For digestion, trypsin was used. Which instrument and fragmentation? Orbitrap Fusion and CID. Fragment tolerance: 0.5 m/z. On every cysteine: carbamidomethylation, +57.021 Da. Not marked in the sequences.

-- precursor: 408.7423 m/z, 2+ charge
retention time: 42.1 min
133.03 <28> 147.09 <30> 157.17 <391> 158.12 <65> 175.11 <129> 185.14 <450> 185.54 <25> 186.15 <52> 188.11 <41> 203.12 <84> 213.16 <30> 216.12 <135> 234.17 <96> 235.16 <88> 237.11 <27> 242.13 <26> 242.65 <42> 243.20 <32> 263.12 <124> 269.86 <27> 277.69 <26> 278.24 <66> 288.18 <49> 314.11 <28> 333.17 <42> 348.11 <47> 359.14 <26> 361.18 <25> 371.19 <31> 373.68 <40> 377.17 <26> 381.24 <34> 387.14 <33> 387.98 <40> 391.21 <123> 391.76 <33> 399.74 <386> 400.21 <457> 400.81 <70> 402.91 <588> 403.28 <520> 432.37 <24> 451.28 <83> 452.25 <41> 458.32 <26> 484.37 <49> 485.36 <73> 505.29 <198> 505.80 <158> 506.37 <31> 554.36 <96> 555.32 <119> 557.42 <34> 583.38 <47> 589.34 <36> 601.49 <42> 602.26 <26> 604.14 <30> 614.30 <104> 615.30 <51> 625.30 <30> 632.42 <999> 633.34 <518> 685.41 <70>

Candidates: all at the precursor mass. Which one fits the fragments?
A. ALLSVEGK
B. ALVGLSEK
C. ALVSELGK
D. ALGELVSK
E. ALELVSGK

D

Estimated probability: 99%
Matched peaks: [(147.09, "y_1"), (234.17, "y_2"), (333.17, "y_3"), (632.42, "y_6"), (185.14, "b_2"), (242.13, "b_3"), (371.19, "b_4"), (484.37, "b_5"), (583.38, "b_6"), (216.12, "y_2-H2O"), (557.42, "y_5-H2O"), (614.30, "y_6-H2O"), (157.17, "a_2"), (555.32, "a_6"), (400.21, "precursor-H2O++"), (633.34, "y_6 iso1")]